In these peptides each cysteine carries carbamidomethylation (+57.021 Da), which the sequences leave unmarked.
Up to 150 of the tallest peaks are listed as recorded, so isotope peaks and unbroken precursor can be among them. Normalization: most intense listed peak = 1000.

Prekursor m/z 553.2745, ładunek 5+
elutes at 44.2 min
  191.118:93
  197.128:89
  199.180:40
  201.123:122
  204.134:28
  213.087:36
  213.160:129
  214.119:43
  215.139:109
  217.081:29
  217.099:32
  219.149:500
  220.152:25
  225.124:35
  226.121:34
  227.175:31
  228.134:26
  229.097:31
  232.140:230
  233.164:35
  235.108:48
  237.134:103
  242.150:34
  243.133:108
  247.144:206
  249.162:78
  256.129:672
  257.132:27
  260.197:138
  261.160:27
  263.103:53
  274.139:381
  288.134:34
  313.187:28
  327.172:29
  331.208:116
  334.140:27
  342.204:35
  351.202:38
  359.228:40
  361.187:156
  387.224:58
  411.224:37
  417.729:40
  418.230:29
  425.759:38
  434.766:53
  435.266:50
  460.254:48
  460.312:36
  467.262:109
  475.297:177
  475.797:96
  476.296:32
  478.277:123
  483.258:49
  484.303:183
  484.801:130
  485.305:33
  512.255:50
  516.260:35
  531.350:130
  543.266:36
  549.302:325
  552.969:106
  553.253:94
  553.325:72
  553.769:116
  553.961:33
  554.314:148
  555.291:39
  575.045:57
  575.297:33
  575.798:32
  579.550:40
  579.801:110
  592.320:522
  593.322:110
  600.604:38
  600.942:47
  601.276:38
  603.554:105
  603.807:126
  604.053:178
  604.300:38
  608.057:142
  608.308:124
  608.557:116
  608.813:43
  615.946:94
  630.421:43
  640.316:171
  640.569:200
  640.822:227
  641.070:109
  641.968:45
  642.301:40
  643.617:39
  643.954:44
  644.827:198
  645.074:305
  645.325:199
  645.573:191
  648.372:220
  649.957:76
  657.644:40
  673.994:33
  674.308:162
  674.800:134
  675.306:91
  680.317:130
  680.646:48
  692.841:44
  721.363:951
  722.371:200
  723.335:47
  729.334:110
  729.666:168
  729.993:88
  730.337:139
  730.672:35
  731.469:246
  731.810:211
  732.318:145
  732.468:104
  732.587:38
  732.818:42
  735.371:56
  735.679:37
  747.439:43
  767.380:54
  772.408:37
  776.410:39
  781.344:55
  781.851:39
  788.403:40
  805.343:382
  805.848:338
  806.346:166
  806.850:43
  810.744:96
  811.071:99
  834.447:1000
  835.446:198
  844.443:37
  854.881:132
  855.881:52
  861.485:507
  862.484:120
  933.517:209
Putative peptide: DAFDAGERPSFDRDTDVHTVASLLK
Confidence: 0.90
Alternatives: none close
PTMs: none
Formula: C119H184N34O42
Calculated mass: 2761.3307 Da
Precursor error: +1.9 ppm
Matched intensity: 9%
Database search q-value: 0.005
Taxon: Homo sapiens
Measured neutral mass: 2761.336 Da
Explained peaks: 731.469 y7; 484.303 y9²⁺; 475.297 y9-H2O²⁺; 260.197 y2; 484.801 y9²⁺ isotope; 531.350 y5; 732.468 y7 isotope; 475.797 y9-H2O²⁺ isotope; 781.344 b14-H2O²⁺; 434.766 y8²⁺; 435.266 y8²⁺ isotope; 630.421 y6; 776.410 y14-H2O²⁺; 781.851 b14-H2O²⁺ isotope; 425.759 y8-H2O²⁺; 460.312 y4; 485.305 y9²⁺ 2nd isotope; 476.296 y9-H2O²⁺ 2nd isotope; 334.140 b3

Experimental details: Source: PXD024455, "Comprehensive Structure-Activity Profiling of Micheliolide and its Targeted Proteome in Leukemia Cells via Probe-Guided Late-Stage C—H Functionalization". Sample origin: Homo sapiens. The sample: strain: M9-ENL1; material: cell lysate; extract: neutravidin pull-down with biotinylated micheliolide probe. The proteins had been digested by trypsin. MS/MS on Q Exactive Plus, fragmentation by HCD.